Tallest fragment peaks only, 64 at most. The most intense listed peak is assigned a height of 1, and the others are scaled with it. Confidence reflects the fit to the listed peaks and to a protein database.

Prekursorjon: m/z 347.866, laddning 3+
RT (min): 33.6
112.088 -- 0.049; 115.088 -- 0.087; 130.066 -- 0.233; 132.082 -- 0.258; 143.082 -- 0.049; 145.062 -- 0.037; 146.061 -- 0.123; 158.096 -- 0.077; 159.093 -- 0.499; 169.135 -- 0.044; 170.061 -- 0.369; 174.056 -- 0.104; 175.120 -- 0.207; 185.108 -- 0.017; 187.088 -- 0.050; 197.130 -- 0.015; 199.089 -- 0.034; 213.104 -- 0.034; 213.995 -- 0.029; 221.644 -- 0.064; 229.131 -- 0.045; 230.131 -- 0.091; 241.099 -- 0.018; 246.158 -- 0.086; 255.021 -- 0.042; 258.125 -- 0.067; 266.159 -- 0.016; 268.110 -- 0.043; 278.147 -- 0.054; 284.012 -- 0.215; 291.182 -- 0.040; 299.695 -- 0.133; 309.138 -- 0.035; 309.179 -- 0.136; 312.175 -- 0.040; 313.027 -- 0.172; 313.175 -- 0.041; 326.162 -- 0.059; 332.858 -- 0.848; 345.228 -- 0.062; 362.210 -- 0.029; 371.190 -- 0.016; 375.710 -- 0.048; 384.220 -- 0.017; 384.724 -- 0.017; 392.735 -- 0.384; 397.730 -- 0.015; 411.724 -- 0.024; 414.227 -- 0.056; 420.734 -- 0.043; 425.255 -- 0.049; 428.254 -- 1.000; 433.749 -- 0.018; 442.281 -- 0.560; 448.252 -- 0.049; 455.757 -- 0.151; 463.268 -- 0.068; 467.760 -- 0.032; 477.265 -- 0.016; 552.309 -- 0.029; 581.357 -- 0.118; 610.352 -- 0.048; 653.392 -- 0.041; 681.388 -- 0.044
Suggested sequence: WAWRPVAR
Posterior probability: 99%
Mods: none; Monoisotopic mass: 1040.5668 Da; Matched intensity: 49%; Cleavages seen: 7 of 7
Peak assignments: 112.088 is immonium R-NH3; 158.096 is y1-NH3; 159.093 is immonium W; 169.135 is PV-CO internal; 175.120 is y1; 197.130 is PV internal; 221.644 is y4 2+; 229.131 is y2-NH3; 230.131 is a2; 246.158 is y2; 258.125 is b2; 291.182 is y5-NH3 2+; 299.695 is y5 2+; 345.228 is y3; 384.220 is y6-NH3 2+; 392.735 is y6 2+; 414.227 is AWR internal; 425.255 is y4-NH3; 428.254 is y7 2+; 442.281 is y4; 581.357 is y5-NH3

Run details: Origin (species): Homo sapiens. For these spectra the fragmentation method was HCD.